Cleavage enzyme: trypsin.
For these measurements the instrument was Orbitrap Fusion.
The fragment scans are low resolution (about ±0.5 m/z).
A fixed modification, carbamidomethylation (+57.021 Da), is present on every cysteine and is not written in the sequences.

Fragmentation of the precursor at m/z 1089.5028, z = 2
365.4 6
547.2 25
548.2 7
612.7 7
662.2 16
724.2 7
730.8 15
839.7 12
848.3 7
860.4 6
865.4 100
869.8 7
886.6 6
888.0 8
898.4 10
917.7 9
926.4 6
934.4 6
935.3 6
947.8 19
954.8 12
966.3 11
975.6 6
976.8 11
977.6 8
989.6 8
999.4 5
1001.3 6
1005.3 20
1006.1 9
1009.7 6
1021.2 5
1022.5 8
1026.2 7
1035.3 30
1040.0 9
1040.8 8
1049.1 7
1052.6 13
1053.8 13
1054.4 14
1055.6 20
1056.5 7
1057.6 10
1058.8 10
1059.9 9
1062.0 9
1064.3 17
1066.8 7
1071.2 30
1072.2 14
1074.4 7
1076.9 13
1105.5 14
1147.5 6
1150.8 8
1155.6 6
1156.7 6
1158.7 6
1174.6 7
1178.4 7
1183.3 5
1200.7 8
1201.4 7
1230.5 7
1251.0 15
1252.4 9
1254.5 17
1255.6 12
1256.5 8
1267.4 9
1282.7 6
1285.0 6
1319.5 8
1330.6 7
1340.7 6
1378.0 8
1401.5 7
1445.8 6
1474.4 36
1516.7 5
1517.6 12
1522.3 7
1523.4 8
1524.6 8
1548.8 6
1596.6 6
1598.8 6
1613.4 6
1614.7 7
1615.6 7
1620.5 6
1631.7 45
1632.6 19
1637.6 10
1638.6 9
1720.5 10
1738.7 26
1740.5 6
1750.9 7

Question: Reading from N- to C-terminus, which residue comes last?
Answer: K = lysine.

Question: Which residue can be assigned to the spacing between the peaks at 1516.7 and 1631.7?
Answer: A difference of 115.0 is observed; it matches aspartate (D), residue mass 115.0.

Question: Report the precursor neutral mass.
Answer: Taking the proton mass 1.00728 off the m/z and then multiplying by 2 gives 2176.991 Da.

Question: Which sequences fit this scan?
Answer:
#1 GVIGITNGM(ox)DVQEWDPSTDK, 99%

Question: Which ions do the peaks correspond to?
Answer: 547.2 y5, 548.2 y5 iso1, 662.2 y6, 848.3 y7, 869.8 y15^2+, 926.4 y16^2+, 954.8 y17^2+, 1105.5 y9, 1201.4 b12, 1319.5 y11, 1330.6 b13, 1516.7 b14, 1614.7 b15-NH3, 1615.6 b15-NH3 iso1, 1620.5 y14-NH3, 1631.7 b15, 1632.6 b15 iso1, 1637.6 y14, 1638.6 y14 iso1, 1738.7 y15

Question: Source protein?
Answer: Starch synthase catalytic domain-containing protein (KP509_19G049200, A0A8T2SM76), residues 357 to 376.

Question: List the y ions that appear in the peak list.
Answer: y5, y6, y7, y9, y11, y14, y15, y16 and y17.

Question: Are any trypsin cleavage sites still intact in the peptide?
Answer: It has none.

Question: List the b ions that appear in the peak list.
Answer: b12, b13, b14 and b15.